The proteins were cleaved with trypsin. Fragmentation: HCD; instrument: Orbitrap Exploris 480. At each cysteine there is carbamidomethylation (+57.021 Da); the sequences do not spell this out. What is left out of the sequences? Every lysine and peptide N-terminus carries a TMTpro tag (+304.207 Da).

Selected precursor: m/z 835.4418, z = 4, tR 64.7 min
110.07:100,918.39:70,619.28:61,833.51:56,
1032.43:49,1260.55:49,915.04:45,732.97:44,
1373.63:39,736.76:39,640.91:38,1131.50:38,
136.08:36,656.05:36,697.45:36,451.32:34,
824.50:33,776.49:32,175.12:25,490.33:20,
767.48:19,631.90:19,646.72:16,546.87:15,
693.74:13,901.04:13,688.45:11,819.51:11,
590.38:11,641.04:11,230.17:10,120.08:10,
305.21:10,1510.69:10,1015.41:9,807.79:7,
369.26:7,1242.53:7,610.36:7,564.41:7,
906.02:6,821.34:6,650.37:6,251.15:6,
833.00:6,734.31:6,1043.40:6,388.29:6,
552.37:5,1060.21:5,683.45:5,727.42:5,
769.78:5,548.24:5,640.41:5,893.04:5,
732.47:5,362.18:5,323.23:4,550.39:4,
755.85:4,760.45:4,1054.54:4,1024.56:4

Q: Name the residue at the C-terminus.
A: Arginine, symbol R.

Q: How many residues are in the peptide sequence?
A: Residue count: 25.

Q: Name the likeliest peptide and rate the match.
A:
1. KIEISTIASNYHLEVNPSDAGNSDR: near certain

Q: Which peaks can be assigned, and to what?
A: 110.07 immonium H; 136.08 immonium Y; 175.12 y1; 251.15 int HL; 305.21 cleaved tag; 369.26 b1^2; 490.33 b3^2; 546.87 b4^2; 548.24 y5; 590.38 b5^2; 619.28 y6; 631.90 b6-H2O^2; 640.91 b6^2; 656.05 b12^3; 688.45 b7-H2O^2; 693.74 b13^3; 697.45 b7^2; 732.97 b8^2; 734.31 y7; 736.76 b14^3; 755.85 y14^2; 767.48 b9-H2O^2; 769.78 b15^3; 776.49 b9^2; 807.79 b16^3; 821.34 y8; 824.50 b10-H2O^2; 833.51 b10^2; 915.04 b11^2; 918.39 y9; 1015.41 y10-NH3; 1032.43 y10; 1131.50 y11; 1242.53 y12-H2O; 1260.55 y12; 1373.63 y13; 1510.69 y14

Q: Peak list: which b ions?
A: b1, b3, b4, b5, b6, b7, b8, b9, b10, b11, b12, b13, b14, b15 and b16.

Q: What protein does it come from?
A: Replication factor C subunit 3 (RFC3, P40938), residues 81 to 105.

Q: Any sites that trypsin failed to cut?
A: Yes, 1; the enzyme did not cut after K1.

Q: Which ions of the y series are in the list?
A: y1, y5, y6, y7, y8, y9, y10, y11, y12, y13 and y14.